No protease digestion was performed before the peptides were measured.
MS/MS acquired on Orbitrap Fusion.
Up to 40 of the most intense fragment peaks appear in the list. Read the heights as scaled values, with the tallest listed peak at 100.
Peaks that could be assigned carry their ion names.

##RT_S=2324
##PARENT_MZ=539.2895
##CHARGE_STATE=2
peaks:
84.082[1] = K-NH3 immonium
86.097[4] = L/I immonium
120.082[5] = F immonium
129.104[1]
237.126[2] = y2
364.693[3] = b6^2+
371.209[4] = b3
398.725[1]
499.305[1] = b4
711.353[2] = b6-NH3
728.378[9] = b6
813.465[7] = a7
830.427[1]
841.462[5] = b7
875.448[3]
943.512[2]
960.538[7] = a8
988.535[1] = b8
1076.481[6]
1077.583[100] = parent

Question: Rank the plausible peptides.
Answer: RVDKNDIFA
Match confidence: 99%
Also possible: nothing close

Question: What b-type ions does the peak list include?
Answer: b3, b4, b6, b7 and b8.